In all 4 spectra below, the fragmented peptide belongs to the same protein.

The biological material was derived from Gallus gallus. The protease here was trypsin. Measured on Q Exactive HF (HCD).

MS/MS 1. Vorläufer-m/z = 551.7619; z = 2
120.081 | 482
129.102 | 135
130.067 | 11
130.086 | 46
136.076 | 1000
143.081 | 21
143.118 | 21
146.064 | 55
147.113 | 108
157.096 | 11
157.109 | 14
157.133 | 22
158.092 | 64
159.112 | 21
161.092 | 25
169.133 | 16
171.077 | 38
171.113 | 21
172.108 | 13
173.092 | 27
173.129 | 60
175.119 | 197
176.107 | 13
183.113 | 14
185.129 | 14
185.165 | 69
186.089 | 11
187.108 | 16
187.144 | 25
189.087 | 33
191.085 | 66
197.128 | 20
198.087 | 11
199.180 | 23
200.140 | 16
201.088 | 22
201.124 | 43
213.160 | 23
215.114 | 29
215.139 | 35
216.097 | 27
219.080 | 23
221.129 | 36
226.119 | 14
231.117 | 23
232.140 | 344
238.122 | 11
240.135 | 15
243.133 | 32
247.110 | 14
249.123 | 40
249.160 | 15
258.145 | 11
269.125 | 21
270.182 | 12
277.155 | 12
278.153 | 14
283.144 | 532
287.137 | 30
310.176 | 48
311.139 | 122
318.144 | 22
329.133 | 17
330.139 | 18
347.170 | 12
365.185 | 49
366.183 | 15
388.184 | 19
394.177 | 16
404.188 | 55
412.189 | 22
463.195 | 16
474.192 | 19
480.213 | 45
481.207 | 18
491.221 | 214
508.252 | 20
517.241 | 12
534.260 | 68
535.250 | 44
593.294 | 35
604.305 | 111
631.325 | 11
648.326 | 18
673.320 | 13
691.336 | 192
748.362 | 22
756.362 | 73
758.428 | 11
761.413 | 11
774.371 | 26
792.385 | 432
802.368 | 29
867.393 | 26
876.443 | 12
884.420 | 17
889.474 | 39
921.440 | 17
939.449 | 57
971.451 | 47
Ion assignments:
175.119 y1
232.140 y2
347.170 y3
404.188 y4
491.221 y5
604.305 y6
691.336 y7
792.385 y8
939.449 y9
311.139 b2
412.189 b3
756.362 b7
157.109 y1-H2O
158.092 y1-NH3
215.114 y2-NH3
330.139 y3-NH3
474.192 y5-NH3
673.320 y7-H2O
774.371 y8-H2O
388.184 y8-NH3 2+
921.440 y9-H2O
394.177 b3-H2O
481.207 b4-H2O
283.144 a2
161.092 internal TS-CO
171.077 internal TS-H2O
173.129 internal SL-CO
183.113 internal SL-H2O
189.087 internal TS
201.124 internal SL
221.129 internal FT-CO
240.135 internal LSG-H2O
249.123 internal FT
258.145 internal LSG
120.081 immonium F
136.076 immonium Y
Proposed sequence: YFTSLSGDGR
Estimated confidence: very strong, 99%
Further peaks fit a co-eluting peptide: MSQYLDSMK [z=2] - y1 147.113, b2 219.080, y2 278.153, y3 365.185, y4 480.213, y5 593.294, y7 884.420, y8 971.451

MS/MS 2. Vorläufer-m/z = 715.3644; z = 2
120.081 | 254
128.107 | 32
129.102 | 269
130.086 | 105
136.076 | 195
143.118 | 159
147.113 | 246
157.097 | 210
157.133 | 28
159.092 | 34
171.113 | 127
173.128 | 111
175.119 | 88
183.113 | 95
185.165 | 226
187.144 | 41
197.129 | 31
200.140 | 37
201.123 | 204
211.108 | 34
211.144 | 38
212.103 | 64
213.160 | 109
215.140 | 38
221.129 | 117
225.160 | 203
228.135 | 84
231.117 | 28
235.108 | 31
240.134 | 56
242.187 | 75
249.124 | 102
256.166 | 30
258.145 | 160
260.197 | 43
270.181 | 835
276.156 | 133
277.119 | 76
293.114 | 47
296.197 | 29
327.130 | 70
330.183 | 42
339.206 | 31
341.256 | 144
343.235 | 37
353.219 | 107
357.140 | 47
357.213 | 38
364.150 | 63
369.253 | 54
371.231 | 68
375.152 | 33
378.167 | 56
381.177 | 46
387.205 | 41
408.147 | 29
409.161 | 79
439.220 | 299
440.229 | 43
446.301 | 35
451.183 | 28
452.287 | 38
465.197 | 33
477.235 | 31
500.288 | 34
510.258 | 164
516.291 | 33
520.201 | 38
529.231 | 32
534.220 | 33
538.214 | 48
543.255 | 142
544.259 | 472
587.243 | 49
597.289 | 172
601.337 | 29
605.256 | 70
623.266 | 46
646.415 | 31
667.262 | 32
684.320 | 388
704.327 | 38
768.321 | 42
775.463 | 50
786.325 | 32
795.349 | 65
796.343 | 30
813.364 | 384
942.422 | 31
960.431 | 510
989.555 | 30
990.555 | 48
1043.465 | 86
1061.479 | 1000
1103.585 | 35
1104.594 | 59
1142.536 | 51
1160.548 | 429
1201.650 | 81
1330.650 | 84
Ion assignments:
147.113 y1
276.156 y2
439.220 y3
510.258 y4
597.289 y5
684.320 y6
813.364 y7
960.431 y8
1061.479 y9
1160.548 y10
1330.650 y12
157.097 b2
270.181 b3
369.253 b4
130.086 y1-NH3
258.145 y2-H2O
795.349 y7-H2O
796.343 y7-NH3
942.422 y8-H2O
1043.465 y9-H2O
1142.536 y10-H2O
452.287 b5-H2O
129.102 a2
242.187 a3
341.256 a4
143.118 internal GI-CO
171.113 internal GI
173.128 internal VT-CO
183.113 internal VT-H2O
185.165 internal IV-CO
201.123 internal VT
213.160 internal IV
221.129 internal TF-CO
235.108 internal AY
249.124 internal TF
277.119 internal FE
293.114 internal YE
364.150 internal FES
371.231 internal GIVT
375.152 internal ESSA
378.167 internal TFE
451.183 internal FESS
465.197 internal TFES
477.235 internal VTFE
120.081 immonium F
136.076 immonium Y
Proposed sequence: VGIVTFESSAYEK
Estimated confidence: very strong, 99%

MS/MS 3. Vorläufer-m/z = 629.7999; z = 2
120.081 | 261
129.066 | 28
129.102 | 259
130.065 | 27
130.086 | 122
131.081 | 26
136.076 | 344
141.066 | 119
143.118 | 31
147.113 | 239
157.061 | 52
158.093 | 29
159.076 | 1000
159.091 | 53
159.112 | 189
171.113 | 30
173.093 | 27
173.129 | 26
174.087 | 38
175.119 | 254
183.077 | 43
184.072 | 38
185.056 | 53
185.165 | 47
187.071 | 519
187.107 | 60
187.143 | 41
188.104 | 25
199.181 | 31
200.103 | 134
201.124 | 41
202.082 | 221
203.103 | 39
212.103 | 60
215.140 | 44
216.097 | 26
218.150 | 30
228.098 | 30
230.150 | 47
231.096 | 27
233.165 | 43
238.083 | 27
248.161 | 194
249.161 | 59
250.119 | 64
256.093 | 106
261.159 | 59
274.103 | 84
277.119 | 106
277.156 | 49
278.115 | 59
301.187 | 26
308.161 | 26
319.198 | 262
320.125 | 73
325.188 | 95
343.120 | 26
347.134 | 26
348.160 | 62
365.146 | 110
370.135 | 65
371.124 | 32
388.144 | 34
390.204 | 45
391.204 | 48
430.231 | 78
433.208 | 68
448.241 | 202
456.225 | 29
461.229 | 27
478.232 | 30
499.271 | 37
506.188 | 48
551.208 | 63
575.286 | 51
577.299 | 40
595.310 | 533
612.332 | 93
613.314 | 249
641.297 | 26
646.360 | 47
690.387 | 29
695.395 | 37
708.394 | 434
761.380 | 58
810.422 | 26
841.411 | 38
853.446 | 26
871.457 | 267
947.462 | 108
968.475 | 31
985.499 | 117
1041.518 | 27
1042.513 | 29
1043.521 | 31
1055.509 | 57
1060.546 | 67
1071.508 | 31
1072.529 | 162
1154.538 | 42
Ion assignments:
147.113 y1
248.161 y2
319.198 y3
448.241 y4
595.310 y5
708.394 y6
871.457 y7
985.499 y8
1072.529 y9
187.071 b2
274.103 b3
388.144 b4
551.208 b5
129.102 y1-H2O
130.086 y1-NH3
230.150 y2-H2O
301.187 y3-H2O
430.231 y4-H2O
577.299 y5-H2O
690.387 y6-H2O
853.446 y7-H2O
968.475 y8-NH3
1055.509 y9-NH3
256.093 b3-H2O
370.135 b4-H2O
371.124 b4-NH3
159.076 a2
173.093 internal AT
174.087 internal SN-CO
184.072 internal SN-H2O
202.082 internal SN
233.165 internal LF-CO
249.161 internal YL-CO
250.119 internal NY-CO
261.159 internal LF
277.119 internal FE
277.156 internal YL
278.115 internal NY
347.134 internal SNY-H2O
365.146 internal SNY
390.204 internal LFE
478.232 internal SNYL
120.081 immonium F
136.076 immonium Y
Proposed sequence: DASNYLFEATK
Estimated confidence: very strong, 99%

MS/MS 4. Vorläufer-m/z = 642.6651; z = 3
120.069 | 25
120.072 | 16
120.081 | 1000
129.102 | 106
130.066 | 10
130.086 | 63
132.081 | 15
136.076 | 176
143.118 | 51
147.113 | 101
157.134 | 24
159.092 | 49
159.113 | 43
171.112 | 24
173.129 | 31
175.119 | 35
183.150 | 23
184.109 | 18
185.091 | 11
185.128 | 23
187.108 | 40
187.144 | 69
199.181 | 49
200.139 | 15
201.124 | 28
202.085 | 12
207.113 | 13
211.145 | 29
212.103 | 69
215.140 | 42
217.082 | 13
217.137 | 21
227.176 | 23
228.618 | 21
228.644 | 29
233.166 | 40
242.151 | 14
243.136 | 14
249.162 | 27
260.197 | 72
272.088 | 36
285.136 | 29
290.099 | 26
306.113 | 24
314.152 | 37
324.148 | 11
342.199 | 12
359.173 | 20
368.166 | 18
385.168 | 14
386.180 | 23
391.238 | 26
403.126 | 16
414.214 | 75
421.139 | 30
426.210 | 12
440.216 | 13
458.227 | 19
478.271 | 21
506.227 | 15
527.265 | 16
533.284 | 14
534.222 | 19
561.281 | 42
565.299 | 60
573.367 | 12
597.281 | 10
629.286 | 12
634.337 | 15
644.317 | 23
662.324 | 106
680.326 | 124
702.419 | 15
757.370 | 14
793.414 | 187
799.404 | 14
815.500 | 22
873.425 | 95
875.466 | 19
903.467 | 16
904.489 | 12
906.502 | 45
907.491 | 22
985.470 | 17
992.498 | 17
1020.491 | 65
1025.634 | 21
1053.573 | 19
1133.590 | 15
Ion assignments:
147.113 y1
260.197 y2
391.238 y3
478.271 y4
565.299 y5
680.326 y6
793.414 y7
906.502 y8
1053.573 y9
414.214 b3
561.281 b4
662.324 b5
873.425 b7
1020.491 b8
1133.590 b9
129.102 y1-H2O
130.086 y1-NH3
644.317 b5-H2O
249.162 a2
533.284 a4
634.337 a5
992.498 a8
184.109 internal PN-CO
199.181 internal LL-CO
212.103 internal PN
227.176 internal LL
272.088 internal DSS-H2O
285.136 internal HF
290.099 internal DSS
306.113 internal SSM
359.173 internal PNF
386.180 internal HFT
421.139 internal DSSM
120.081 immonium F
136.076 immonium Y
Proposed sequence: YIHFTPNFLLDSSMIK
Estimated confidence: very strong, 99%

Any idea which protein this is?
Chloride channel accessory 2 (CLCA2, A0A8V0ZUE2).

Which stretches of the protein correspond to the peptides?
DASNYLFEATK (51-61), YIHFTPNFLLDSSMIK (123-138), VGIVTFESSAYEK (338-350), YFTSLSGDGR (660-669).

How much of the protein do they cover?
Coverage: 50 of 921 residues, 5%.